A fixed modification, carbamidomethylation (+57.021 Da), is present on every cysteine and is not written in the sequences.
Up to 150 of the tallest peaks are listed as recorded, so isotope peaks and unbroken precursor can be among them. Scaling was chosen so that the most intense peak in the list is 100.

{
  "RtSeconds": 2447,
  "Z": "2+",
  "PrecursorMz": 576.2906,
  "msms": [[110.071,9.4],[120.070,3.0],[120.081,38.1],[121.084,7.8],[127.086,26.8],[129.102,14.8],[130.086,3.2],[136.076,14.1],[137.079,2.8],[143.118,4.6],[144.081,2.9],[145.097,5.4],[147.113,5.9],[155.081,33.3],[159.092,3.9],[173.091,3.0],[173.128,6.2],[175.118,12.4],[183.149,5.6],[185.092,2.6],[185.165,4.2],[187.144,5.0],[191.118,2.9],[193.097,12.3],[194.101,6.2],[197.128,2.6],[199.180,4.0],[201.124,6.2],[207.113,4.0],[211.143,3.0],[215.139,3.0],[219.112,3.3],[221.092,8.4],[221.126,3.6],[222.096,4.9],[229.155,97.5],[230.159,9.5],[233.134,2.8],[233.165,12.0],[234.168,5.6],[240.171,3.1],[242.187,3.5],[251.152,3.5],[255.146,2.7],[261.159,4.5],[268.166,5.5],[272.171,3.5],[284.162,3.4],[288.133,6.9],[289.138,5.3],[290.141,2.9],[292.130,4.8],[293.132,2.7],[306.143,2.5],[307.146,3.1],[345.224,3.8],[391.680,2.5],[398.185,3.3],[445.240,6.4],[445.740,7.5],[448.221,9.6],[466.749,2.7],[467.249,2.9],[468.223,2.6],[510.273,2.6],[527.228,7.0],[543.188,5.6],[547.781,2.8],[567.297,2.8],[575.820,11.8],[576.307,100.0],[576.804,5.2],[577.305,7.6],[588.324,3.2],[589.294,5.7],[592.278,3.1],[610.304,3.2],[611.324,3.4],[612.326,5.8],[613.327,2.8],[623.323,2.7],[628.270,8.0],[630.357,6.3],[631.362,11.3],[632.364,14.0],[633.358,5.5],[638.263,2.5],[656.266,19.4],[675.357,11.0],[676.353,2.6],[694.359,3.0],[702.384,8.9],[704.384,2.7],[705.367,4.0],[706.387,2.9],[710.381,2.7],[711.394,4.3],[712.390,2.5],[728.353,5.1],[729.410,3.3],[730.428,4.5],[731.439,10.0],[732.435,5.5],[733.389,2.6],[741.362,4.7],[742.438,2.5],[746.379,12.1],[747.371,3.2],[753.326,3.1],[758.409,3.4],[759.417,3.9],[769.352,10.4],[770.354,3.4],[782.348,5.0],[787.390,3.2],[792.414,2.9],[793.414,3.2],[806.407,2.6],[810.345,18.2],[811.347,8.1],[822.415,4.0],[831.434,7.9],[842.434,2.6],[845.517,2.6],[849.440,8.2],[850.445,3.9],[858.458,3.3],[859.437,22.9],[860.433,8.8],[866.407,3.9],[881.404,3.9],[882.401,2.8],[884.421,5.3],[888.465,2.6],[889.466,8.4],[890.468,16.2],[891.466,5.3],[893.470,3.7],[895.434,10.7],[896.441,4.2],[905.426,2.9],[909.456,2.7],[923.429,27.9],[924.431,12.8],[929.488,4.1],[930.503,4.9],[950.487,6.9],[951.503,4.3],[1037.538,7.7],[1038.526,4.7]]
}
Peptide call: GPLEEM[+15.9949]HIPL
Assignment confidence: long shot
Precursor neutral mass: 1150.567 Da
Annotation: y2 = 229.16; b2 = 155.08; b8 = 923.43; a2 = 127.09; b8-CH4SO = 859.44; b7 = 810.35; b8+i = 924.43; a8 = 895.43; y2+i = 230.16; imm. H = 110.07; b8-CH4SO+i = 860.43; b7+i = 811.35; internal EM[+15.9949]HI = 527.23; internal EEM[+15.9949]H = 543.19; b3 = 268.17; y7 = 884.42; a7 = 782.35; a8+i = 896.44; y7-H2O = 866.41; internal M[+15.9949]HI = 398.19; internal PLEEM[+15.9949]H = 753.33; a3 = 240.17; y2-H2O = 211.14; b8-H2O = 905.43; y9^2 = 547.78

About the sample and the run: Species sampled: Scophthalmus maximus. The enzyme used for digestion was trypsin. Fragmentation by HCD; spectra measured on Q Exactive HF.